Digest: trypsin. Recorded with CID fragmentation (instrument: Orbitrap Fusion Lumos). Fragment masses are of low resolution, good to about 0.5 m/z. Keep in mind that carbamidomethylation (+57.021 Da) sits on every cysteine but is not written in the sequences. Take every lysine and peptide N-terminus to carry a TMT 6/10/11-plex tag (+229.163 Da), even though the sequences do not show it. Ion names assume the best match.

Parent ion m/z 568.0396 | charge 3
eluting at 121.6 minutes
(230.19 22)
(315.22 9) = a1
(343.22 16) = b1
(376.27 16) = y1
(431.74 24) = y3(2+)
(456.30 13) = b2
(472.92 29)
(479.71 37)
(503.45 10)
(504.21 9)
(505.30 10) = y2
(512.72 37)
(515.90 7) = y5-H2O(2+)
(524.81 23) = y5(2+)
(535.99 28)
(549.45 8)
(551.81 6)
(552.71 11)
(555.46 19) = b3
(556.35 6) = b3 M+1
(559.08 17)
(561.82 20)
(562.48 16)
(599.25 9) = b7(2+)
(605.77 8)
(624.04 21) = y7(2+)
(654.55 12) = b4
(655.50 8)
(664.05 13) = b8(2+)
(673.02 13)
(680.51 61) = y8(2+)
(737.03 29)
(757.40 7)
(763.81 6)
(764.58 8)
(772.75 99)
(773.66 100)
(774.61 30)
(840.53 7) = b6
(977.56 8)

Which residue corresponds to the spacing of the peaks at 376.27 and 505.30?
Measured gap 129.03 versus residue mass 129.04: a match to glutamate (E).

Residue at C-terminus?
K (lysine).

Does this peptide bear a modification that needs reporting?
No, none.

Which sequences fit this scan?
ILVVGEKEK, 99%

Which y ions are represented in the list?
y1, y2, y3, y5, y7 and y8.

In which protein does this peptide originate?
Threonine--tRNA ligase 1, cytoplasmic (Tars1, Q5XHY5), residues 645 to 653 (shared; other genes: 2).

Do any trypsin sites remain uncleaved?
Uncut after K7; total 1.